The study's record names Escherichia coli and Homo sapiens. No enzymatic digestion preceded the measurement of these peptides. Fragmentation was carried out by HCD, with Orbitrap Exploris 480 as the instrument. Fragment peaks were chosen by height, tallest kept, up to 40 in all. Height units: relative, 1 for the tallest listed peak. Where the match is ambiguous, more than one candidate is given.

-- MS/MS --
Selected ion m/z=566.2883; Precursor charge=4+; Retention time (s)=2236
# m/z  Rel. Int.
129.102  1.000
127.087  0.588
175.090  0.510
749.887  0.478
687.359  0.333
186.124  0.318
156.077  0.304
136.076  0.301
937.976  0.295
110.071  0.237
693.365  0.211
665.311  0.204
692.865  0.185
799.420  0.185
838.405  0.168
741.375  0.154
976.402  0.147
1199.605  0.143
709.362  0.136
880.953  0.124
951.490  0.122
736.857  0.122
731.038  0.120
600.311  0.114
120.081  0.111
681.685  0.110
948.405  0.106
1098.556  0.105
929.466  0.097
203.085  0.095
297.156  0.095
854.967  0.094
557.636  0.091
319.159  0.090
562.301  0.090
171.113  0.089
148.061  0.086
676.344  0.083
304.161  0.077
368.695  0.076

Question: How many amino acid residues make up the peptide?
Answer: It contains 19 residues.

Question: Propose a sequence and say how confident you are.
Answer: AMGKNYVNGKTFLEKRYNE
Chance of being right: 99%
Competing matches: none

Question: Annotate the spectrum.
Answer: 120.081 -> immonium F; 136.076 -> immonium Y; 148.061 -> y1; 175.090 -> a2; 186.124 -> GK internal; 203.085 -> b2; 600.311 -> y9²⁺; 665.311 -> b6; 687.359 -> y17³⁺; 692.865 -> y11²⁺; 693.365 -> y11²⁺ 13C; 709.362 -> y5; 731.038 -> y18³⁺; 741.375 -> y12-NH3²⁺; 749.887 -> y12²⁺; 799.420 -> y13²⁺; 838.405 -> y6; 880.953 -> y14²⁺; 929.466 -> y15-NH3²⁺; 937.976 -> y15²⁺; 951.490 -> y7; 1098.556 -> y8; 1199.605 -> y9

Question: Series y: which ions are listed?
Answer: y1, y5, y6, y7, y8, y9, y11, y12, y13, y14, y15, y17 and y18.

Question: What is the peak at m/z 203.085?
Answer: The peak at m/z 203.085 is assigned to b2, which represents the first 2 residues (AM), charge 1+.

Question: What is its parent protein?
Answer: Proteasome subunit alpha type-2 (PSMA2, P25787, Homo sapiens), residues 162 to 180.